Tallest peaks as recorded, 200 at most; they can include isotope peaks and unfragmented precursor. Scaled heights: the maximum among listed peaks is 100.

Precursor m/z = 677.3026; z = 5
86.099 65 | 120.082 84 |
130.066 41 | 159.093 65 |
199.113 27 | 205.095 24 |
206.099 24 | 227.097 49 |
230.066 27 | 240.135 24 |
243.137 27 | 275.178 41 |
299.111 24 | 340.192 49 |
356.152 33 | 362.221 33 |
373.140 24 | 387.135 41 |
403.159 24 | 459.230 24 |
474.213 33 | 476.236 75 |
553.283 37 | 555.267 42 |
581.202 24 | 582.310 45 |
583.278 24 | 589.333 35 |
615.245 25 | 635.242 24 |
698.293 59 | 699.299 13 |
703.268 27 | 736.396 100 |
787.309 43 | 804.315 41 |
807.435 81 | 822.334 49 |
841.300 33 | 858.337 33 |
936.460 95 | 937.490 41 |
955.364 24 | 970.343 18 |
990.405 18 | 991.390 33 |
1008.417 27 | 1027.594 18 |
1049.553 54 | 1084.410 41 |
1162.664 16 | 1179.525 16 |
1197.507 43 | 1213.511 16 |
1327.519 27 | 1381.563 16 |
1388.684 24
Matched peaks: 86.099 -> imm L/I; 120.082 -> imm F; 159.093 -> imm W; 205.095 -> b2; 387.135 -> internal C(cam)PE; 403.159 -> b4-H2O; 476.236 -> y4; 582.310 -> internal PELIE; 589.333 -> y5; 703.268 -> b7-H2O; 736.396 -> y6; 804.315 -> b8-H2O; 807.435 -> y7; 822.334 -> b8; 936.460 -> y8; 990.405 -> b9-H2O; 991.390 -> b9-NH3; 1008.417 -> b9; 1049.553 -> y9; 1162.664 -> y10; 1179.525 -> y20-NH3^2+
Peptide candidates:
1) GFTDADNTWEPEENLDC(cam)PELIEAFLNSQK 90%
Mods: carbamidomethylation on C17
Elemental formula: C147H216N36O54S
Backbone bonds with an ion: 10 of 28
From protein: Chromobox protein homolog 3 (CBX3, Q13185)
Species: Homo sapiens
Residues the ladder does not order: G1-F2, T3-T8, E10-E19, N26-K29

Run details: Species: Homo sapiens. Tryptic digest of 4 µg cell lysate injected directly onto a 2 m, 100 µm i.d. monolithic silica C18 capillary column; 8 h gradient at 500 nL/min; TripleTOF 5600; triplicate measurements. Enzyme: trypsin. For these measurements the instrument was TripleTOF 5600.